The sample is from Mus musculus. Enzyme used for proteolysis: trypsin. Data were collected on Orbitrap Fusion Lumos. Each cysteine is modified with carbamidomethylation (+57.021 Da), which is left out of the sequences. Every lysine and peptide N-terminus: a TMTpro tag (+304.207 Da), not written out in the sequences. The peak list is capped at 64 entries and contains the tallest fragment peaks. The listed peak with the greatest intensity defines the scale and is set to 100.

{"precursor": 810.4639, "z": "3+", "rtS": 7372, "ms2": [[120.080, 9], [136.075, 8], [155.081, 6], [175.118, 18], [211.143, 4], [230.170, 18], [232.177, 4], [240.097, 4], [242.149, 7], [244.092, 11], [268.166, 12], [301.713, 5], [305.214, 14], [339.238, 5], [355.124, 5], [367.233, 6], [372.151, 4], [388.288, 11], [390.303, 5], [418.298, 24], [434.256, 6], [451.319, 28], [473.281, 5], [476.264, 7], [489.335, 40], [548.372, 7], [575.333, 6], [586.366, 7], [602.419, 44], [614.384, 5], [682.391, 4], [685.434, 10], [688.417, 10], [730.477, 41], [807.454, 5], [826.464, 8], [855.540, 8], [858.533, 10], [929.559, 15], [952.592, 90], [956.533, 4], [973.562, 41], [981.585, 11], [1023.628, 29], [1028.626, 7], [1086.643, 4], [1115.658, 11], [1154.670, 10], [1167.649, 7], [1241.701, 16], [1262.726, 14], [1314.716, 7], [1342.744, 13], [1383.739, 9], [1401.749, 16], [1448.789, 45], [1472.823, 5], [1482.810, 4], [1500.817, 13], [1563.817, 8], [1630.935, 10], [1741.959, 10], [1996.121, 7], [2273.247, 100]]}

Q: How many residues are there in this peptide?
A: 16 amino acid residues.

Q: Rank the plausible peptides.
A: EKDGEFSVLQLVGMLR
How sure: 99%

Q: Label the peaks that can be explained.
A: F immonium at 120.080 | y1 at 175.118 | cleaved tag at 305.214 | b1 at 434.256 | y4 at 476.264 | y5 at 575.333 | y6 at 688.417 | b9²⁺ at 807.454 | y8 at 929.559 | b3 at 981.585 | y9 at 1028.626 | y10 at 1115.658 | b5 at 1167.649 | y11 at 1262.726 | b6 at 1314.716 | b7-H2O at 1383.739 | b7 at 1401.749 | y13 at 1448.789 | a8 at 1472.823 | b8-H2O at 1482.810 | b8 at 1500.817 | y14 at 1563.817 | b10 at 1741.959 | y15 at 1996.121
Probably co-isolated: LALQQDLTSMAPGLVIQAVR/3 at m/z 810.14, with y4 at 473.281 | b2 at 489.335 | y5 at 586.366 | b3 at 602.419 | y6 at 685.434 | b4 at 730.477 | y8 at 855.540 | b5 at 858.533 | y9 at 952.592 | b6 at 973.562 | y10 at 1023.628 | b7 at 1086.643 | y11 at 1154.670 | y12 at 1241.701 | y13 at 1342.744